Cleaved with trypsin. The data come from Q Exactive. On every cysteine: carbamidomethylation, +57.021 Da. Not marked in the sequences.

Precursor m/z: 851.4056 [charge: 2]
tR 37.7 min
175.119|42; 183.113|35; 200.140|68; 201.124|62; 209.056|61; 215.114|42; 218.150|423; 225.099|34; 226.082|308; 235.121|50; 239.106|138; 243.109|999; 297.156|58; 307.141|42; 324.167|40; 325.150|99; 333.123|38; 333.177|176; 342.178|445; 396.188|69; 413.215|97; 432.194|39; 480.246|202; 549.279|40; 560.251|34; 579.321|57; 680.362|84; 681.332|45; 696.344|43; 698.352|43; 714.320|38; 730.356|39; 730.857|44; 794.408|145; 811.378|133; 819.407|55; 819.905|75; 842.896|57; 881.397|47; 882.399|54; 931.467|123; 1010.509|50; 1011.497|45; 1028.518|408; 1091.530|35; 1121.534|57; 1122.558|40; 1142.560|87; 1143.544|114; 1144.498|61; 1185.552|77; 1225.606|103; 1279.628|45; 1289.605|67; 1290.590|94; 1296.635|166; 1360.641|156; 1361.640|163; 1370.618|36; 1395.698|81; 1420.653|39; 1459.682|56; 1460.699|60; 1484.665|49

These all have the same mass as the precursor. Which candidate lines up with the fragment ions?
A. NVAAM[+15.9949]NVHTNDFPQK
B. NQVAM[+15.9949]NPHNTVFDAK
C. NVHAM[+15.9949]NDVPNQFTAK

B. b and y ions matched: 1 for A, 17 for B and 2 for C.

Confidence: 99%
Peak identities: y2-H2O at 200.140 | y2-NH3 at 201.124 | a2 at 215.114 | y2 at 218.150 | b2-H2O at 225.099 | b2-NH3 at 226.082 | internal PH at 235.121 | b2 at 243.109 | b3-H2O at 324.167 | b3-NH3 at 325.150 | internal AM[+15.9949]N at 333.123 | y3 at 333.177 | b3 at 342.178 | b4-NH3 at 396.188 | b4 at 413.215 | internal VAM[+15.9949]N at 432.194 | y4 at 480.246 | internal PHNTV at 549.279 | b5 at 560.251 | y5 at 579.321 | y6 at 680.362 | internal PHNTVF at 696.344 | y13-CH4SO++ at 698.352 | y13++ at 730.356 | y13++ isotope at 730.857 | y7 at 794.408 | precursor-CH4SO++ at 819.407 | precursor-CH4SO++ isotope at 819.905 | precursor-NH3++ at 842.896 | y8 at 931.467 | y9-H2O at 1010.509 | y9-NH3 at 1011.497 | y9 at 1028.518 | y10 at 1142.560 | y11-CH4SO at 1225.606 | y11 at 1289.605 | y12-CH4SO at 1296.635 | y12 at 1360.641 | y12 isotope at 1361.640 | y13-CH4SO at 1395.698 | b13 at 1484.665